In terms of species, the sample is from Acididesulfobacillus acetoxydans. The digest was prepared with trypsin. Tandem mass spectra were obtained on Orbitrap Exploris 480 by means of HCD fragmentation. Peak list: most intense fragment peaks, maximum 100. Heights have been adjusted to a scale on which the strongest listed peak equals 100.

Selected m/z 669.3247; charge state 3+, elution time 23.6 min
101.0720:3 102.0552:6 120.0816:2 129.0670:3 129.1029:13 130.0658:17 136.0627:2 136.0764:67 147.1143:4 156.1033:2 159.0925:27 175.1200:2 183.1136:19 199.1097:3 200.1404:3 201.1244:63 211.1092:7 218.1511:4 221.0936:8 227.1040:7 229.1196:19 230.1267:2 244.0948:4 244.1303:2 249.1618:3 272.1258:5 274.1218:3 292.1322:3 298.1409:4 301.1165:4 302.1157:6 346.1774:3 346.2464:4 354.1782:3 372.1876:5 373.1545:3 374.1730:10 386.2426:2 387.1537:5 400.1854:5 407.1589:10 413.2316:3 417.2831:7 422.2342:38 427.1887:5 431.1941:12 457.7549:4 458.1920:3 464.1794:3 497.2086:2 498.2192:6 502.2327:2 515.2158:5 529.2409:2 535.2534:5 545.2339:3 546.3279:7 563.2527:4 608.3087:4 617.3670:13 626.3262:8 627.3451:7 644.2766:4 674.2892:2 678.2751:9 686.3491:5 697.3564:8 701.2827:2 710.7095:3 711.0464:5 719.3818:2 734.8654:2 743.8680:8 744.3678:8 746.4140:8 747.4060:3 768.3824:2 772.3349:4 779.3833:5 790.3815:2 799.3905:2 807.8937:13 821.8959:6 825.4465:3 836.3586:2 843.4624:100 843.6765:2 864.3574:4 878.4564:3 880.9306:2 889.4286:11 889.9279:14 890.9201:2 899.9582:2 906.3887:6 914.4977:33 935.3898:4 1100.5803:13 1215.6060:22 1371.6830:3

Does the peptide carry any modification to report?
None to report.

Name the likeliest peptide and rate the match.
EVYGADGVDWAPEAEAKAK
Confidence: confident
Also possible: n/a

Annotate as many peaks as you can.
147.1143 (y(1)), 218.1511 (y(2)), 346.2464 (y(3)), 417.2831 (y(4)), 546.3279 (y(5)), 617.3670 (y(6)), 746.4140 (y(7)), 843.4624 (y(8)), 422.2342 (y(8)^2+), 914.4977 (y(9)), 457.7549 (y(9)^2+), 1100.5803 (y(10)), 1215.6060 (y(11)), 608.3087 (y(11)^2+), 1371.6830 (y(13)), 686.3491 (y(13)^2+), 743.8680 (y(14)^2+), 779.3833 (y(15)^2+), 807.8937 (y(16)^2+), 889.4286 (y(17)^2+), 229.1196 (b(2)), 906.3887 (b(9)), 129.1029 (y(1)-18), 200.1404 (y(2)-18), 825.4465 (y(8)-18), 413.2316 (y(8)-18^2+), 734.8654 (y(14)-18^2+), 799.3905 (y(16)-17^2+), 211.1092 (b(2)-18), 374.1730 (b(3)-18), 431.1941 (b(4)-18), 502.2327 (b(5)-18), 674.2892 (b(7)-18), 102.0552 (a(1)), 201.1244 (a(2)), 101.0720 (GA-28 internal), 129.0670 (GA internal), 199.1097 (PE-28 internal), 221.0936 (YG internal), 227.1040 (PE internal), 244.0948 (GAD internal), 272.1258 (DGV internal), 274.1218 (DW-28 internal), 292.1322 (YGA internal), 298.1409 (APE internal), 301.1165 (GADG internal), 302.1157 (DW internal), 373.1545 (DWA internal), 387.1537 (DGVD internal), 407.1589 (YGAD internal), 498.2192 (PEAEA internal), 136.0764 (Imm-Y), 159.0925 (Imm-W), 744.3678 (y(14)^2+ 13C), 889.9279 (y(17)^2+ 13C)

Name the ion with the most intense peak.
Assignment for m/z 843.4624: y(8), i.e. the last 8 residues (PEAEAKAK), charge 1+.

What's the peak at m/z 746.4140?
The peak at m/z 746.4140 belongs to y(7), i.e. the last 7 residues (EAEAKAK), charge 1+.

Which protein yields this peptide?
Formate--tetrahydrofolate ligase (fhs, A0A8S0VVP6), residues 482 to 500.